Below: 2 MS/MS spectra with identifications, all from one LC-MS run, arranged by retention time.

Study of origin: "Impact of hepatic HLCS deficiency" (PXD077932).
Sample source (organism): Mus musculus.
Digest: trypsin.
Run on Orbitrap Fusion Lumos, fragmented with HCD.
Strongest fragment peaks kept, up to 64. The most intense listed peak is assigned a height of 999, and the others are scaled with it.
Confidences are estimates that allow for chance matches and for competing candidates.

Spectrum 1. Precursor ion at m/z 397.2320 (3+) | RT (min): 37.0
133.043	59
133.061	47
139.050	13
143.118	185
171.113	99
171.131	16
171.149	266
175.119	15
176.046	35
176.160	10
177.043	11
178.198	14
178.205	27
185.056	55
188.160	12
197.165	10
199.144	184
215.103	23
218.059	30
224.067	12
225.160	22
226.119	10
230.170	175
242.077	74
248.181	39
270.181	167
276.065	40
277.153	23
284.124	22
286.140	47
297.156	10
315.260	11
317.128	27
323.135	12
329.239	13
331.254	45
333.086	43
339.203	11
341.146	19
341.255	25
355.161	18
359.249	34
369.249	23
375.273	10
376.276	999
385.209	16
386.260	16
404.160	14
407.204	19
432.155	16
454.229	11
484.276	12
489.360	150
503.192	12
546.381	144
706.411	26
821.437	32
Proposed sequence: VVAVDC[+57.0215]GIK[+229.1629], probability 0.99
Intensity explained: 80% | Order not fixed by the main ion series: none
Peak annotations: {"133.043": "immonium C(cam)", "143.118": "int(VA-CO)", "171.113": "int(VA)", "171.149": "a_2", "199.144": "b_2", "215.103": "int(VD)", "218.059": "int(C[+57.0215]G)", "230.170": "intact tag", "270.181": "b_3", "276.065": "int(DC[+57.0215])", "286.140": "int(AVD)", "333.086": "int(DC[+57.0215]G)", "341.255": "a_4", "359.249": "y_1-NH3", "369.249": "b_4", "376.276": "y_1", "385.209": "int(VAVD)", "432.155": "int(VDC[+57.0215]G)", "484.276": "b_5", "489.360": "y_2", "546.381": "y_3", "706.411": "y_4", "821.437": "y_5"}

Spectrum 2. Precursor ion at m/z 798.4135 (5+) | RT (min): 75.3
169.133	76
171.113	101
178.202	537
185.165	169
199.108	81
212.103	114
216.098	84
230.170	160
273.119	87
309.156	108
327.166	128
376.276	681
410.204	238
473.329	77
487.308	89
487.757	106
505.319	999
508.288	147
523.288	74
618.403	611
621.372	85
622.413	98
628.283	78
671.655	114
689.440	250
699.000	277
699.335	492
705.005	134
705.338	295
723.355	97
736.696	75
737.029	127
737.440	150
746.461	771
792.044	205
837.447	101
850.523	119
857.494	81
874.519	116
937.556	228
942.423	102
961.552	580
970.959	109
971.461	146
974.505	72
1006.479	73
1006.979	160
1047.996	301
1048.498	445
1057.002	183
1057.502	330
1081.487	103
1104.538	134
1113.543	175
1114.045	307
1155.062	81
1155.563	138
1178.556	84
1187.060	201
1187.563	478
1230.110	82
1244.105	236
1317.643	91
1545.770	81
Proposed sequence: [+229.1629]-SHAISEHVEDAGVHSGDATLMLPTQTISQGAIEK[+229.1629], probability 0.90
Intensity explained: 43% | Order not fixed by the main ion series: S1-M21, P23-I27
Peak annotations: {"230.170": "intact tag", "273.119": "int(SQG)", "309.156": "int(PTQ-H2O)", "327.166": "int(PTQ)", "376.276": "y_1", "487.308": "y_2-H2O", "505.319": "y_2", "618.403": "y_3", "689.440": "y_4", "746.461": "y_5", "792.044": "b_21+++", "857.494": "y_6-NH3", "874.519": "y_6", "961.552": "y_7", "1178.556": "b_21-H2O++", "1187.563": "b_21++", "1244.105": "b_22++"}